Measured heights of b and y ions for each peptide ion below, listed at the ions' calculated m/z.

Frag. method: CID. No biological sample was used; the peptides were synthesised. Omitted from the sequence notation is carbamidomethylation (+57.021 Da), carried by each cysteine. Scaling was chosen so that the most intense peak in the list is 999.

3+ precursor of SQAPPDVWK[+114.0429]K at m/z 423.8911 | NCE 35
147.113 20 y1
195.129 20 y2(2+)
216.098 280 b2
287.135 120 b3
288.169 150 y3(2+)
337.703 230 y4(2+)
384.188 30 b4
389.251 230 y2
395.216 70 y5(2+)
443.743 50 y6(2+)
481.241 10 b5
492.269 460 y7(2+)
527.788 999 y8(2+)
562.280 40 b9(2+)
575.330 300 y3
596.267 220 b6
674.398 30 y4
695.336 60 b7
789.425 20 y5
886.478 50 y6

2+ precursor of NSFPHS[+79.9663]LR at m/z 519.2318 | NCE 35
175.119 140 y1
202.082 70 b2
288.203 270 y2
292.135 20 b5(2+)
296.634 110 y4(2+)
345.160 160 y5(2+)
349.151 480 b3
375.634 30 b6(2+)
418.694 420 y6(2+)
432.176 40 b7(2+)
446.203 30 b4
455.201 210 y3
462.210 320 y7(2+)
583.262 60 b5
592.260 160 y4
689.313 999 y5
750.261 30 b6
836.381 110 y6
863.345 50 b7
923.414 20 y7

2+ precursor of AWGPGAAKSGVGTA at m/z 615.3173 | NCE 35
258.124 133 b2
315.145 133 b3
413.714 133 b9(2+)
442.225 67 b10(2+)
458.248 533 y11(2+)
469.219 200 b5
486.759 733 y12(2+)
491.246 133 y6
520.270 133 b12(2+)
540.257 533 b6
570.793 999 b13(2+)
579.799 999 y13(2+)
690.378 466 y8
739.389 133 b8
761.415 133 y9
818.437 67 y10
826.421 67 b9
915.489 266 y11
972.511 400 y12
982.510 200 b11

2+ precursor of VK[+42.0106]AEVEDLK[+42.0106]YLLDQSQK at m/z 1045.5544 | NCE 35
341.218 60 b3
362.203 130 y3
470.261 130 b4
490.262 160 y4
569.329 100 b5
605.289 729 y5
686.872 10 b11(2+)
698.372 130 b6
718.373 669 y6
743.414 10 b12(2+)
810.928 10 y13(2+)
813.399 110 b7
831.457 619 y7
908.472 80 b15(2+)
910.967 30 y15(2+)
926.483 220 b8
972.502 10 b16(2+)
994.520 999 y8
1096.589 440 b9
1164.626 500 y9
1259.652 310 b10
1277.710 170 y10
1372.736 400 b11
1392.737 310 y11
1485.820 400 b12
1521.780 370 y12
1600.847 120 b13
1620.848 140 y13
1728.905 100 b14
1749.891 90 y14
1815.938 20 b15
1820.928 160 y15

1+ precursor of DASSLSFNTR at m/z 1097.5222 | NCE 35
537.278 10 y4
624.310 20 y5
737.394 20 y6
824.426 30 y7
911.458 30 y8
982.495 999 y9

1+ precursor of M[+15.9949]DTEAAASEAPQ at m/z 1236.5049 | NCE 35
602.278 10 y6
635.234 50 b6
673.315 20 y7
706.271 130 b7
744.352 30 y8
793.303 50 b8
922.346 190 b9
993.383 999 b10
1090.436 30 b11

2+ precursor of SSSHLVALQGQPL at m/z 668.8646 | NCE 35
229.155 400 y2
414.235 40 y4
462.251 10 b9(2+)
490.762 10 b10(2+)
512.246 20 b5
542.293 180 y5
554.791 60 b11(2+)
603.317 70 b12(2+)
611.315 190 b6
655.377 80 y6
682.352 80 b7
726.414 140 y7
795.436 290 b8
825.483 20 y8
923.495 200 b9
980.516 20 b10
1108.575 999 b11

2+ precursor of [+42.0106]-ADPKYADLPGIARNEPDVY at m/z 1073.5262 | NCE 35
493.229 20 y4
617.293 10 b5
688.330 100 b6
803.357 90 b7
827.415 20 b15(2+)
892.416 30 y7
916.441 20 b8
933.455 60 b17(2+)
959.489 999 y17(2+)
963.453 40 y8
982.989 20 b18(2+)
1017.002 20 y18(2+)
1133.559 20 y10
1230.611 210 y11
1343.695 190 y12
1458.722 30 y13
1529.759 30 y14
1653.823 10 b15
1692.823 20 y15

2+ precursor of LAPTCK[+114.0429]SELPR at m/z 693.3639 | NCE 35
272.172 40 y2
385.256 20 y3
502.253 20 y7(2+)
514.298 10 y4
557.782 10 b9(2+)
601.330 999 y5
636.822 40 y10(2+)
785.397 10 b6
843.468 20 y6
1001.472 10 b8
1003.499 10 y7
1114.556 40 b9
1201.599 10 y9